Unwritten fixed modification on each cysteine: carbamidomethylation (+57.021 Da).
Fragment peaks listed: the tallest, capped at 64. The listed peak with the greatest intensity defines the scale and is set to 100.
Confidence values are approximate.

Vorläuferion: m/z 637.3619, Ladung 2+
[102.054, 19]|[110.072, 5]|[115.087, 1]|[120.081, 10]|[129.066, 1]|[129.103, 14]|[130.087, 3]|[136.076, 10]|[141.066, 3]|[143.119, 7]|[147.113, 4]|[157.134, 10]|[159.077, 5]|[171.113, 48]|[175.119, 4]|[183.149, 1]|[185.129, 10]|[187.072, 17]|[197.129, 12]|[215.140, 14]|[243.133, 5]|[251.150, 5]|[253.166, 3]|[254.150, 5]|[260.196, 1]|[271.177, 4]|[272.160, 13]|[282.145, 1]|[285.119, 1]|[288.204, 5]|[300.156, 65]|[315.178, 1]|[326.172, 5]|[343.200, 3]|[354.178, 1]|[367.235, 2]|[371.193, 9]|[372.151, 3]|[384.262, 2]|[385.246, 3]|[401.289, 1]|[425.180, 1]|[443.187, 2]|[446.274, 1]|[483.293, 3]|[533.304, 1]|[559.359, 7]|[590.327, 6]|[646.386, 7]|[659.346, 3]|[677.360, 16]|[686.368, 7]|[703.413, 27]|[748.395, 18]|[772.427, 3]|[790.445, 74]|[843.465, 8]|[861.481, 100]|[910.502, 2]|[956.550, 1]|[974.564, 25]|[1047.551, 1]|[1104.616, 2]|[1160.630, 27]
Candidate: IGEIASGSGTIRL
Probability: 99%
Next best: none close
Chemical formula: C54H96N16O19; Error: +4.3 ppm; Matched intensity: 75%
Fragment matches: internal AS-H2O at 141.066, a2 at 143.119, internal IA-CO at 157.134, internal AS at 159.077, b2 at 171.113, internal IA at 185.129, internal GE at 187.072, internal TI-H2O at 197.129, internal TI at 215.140, internal EI at 243.133, y2-NH3 at 271.177, a3 at 272.160, b3-H2O at 282.145, y2 at 288.204, b3 at 300.156, internal GEIA at 371.193, y3-NH3 at 384.262, y3 at 401.289, y5 at 559.359, y6 at 646.386, y7 at 703.413, y8-H2O at 772.427, y8 at 790.445, y9-H2O at 843.465, y9 at 861.481, y10-H2O at 956.550, y10 at 974.564, y12 at 1160.630

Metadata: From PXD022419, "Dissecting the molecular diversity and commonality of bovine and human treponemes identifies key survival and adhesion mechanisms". Experimental condition: material: cell pellet. Protein digestion was performed with trypsin. Instrument used: Q Exactive.